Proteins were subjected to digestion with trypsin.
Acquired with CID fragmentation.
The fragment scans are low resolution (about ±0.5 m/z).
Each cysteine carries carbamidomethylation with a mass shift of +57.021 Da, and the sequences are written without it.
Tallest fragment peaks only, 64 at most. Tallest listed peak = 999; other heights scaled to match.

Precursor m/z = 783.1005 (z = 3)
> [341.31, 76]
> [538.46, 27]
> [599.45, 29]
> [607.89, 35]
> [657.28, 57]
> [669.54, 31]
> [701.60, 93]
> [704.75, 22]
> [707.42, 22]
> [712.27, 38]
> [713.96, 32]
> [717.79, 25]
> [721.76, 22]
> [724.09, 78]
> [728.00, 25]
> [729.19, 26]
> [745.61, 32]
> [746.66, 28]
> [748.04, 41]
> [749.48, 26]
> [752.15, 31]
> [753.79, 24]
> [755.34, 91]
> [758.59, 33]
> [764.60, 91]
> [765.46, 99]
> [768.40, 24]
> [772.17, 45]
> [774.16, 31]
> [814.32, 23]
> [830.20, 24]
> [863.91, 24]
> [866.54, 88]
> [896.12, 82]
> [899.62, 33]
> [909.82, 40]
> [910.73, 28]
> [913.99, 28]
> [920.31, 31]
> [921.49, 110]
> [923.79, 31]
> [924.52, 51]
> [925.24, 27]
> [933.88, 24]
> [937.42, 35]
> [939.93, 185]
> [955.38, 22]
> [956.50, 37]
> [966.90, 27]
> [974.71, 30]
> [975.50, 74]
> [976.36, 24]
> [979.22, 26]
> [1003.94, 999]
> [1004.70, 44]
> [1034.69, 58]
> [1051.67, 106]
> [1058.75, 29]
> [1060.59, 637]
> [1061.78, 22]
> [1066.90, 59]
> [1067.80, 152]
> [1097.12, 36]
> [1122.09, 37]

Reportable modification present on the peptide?
Yes (a heavy SILAC label on R8 and a heavy SILAC label on K20).

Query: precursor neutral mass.
Result 2346.280 Da; calc: (m/z − 1.00728) × 3.

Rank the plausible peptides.
NLIGAFYR[+10.0083]PTAVIYDLDFLK[+8.0142]
Match probability: 99%

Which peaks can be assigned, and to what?
1003.94 [y17++]; 1060.59 [y18++]; 939.93 [y15++]; 921.49 [y7]; 1051.67 [y18-H2O++]; 701.60 [y18-H2O+++ or y12++]; 866.54 [y14++]; 341.31 [b3]; 1034.69 [y8]; 758.59 [y6]

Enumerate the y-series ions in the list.
y6, y7, y8, y14, y15, y17 and y18.